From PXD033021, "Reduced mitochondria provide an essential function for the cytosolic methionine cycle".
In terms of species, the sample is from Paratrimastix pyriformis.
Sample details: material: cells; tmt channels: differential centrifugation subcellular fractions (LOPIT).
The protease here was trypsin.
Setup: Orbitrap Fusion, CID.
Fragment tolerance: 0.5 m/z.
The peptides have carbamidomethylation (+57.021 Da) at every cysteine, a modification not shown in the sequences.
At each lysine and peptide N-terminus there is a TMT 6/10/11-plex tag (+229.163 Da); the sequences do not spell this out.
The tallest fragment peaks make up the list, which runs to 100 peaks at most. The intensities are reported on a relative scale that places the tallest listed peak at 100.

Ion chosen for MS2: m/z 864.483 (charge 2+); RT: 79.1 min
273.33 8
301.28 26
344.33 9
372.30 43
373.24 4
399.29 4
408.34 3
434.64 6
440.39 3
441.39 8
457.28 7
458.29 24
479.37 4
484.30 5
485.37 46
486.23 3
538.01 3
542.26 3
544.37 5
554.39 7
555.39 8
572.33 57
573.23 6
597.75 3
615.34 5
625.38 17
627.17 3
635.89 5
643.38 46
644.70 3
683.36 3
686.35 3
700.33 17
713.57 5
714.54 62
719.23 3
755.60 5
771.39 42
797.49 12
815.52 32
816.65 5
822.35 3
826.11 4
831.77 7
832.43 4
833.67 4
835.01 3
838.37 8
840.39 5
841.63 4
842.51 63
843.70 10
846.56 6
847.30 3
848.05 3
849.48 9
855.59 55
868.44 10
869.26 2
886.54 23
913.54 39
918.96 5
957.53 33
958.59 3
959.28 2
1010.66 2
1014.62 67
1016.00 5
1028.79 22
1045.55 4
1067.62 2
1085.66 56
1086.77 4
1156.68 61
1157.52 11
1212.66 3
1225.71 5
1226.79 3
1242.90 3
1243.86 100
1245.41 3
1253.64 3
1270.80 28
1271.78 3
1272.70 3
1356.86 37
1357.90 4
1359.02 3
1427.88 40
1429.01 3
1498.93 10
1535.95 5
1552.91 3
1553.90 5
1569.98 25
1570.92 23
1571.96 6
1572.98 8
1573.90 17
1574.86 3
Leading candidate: AALSAATAAAQNPSVR
ID confidence: confident
PTMs: only the fixed ones
Calculated monoisotopic mass: 1726.9529 Da
Intensity explained: 82%
Bonds covered: 13 of 15
From protein: Uncharacterized protein (PAPYR_11832, A0ABQ8UA02)
Residues: 289-304
Order not shown by the fragments: P13-V15
Assignments:
  1243.86 y13
  1014.62 y10
  842.51 y8
  714.54 b6 or y15^2+
  1156.68 y12
  572.33 y5
  1085.66 y11
  855.59 p-H2O^2+
  643.38 b5
  485.37 b3
  372.30 b2
  771.39 y7
  1427.88 y15
  913.54 y9
  1356.86 y14
  957.53 b9
  815.52 b7
  1270.80 b12
  301.28 b1
  458.29 y4
  886.54 b8
  1028.79 b10
  700.33 y6
  625.38 b5-H2O
  797.49 b7-H2O
  1157.52 y12 13C
  843.70 y8 13C
  868.44 b8-H2O
  344.33 a2
  555.39 y5-NH3 or b4-NH3
  441.39 y4-NH3
  273.33 a1
  573.23 y5 13C
  1553.90 b15
  544.37 a4
  816.65 b7 13C
  1535.95 b15-H2O
  1225.71 y13-H2O
  1357.90 y14 13C
  373.24 b2 13C
  1086.77 y11 13C
  1253.64 b12-NH3
  440.39 y4-H2O
  486.23 b3 13C
  1271.78 b12 13C
  683.36 y6-NH3
  958.59 b9 13C
  1429.01 y15 13C
  1226.79 y13-H2O 13C
  869.26 b8-H2O 13C
  1067.62 y11-H2O
  1010.66 b10-H2O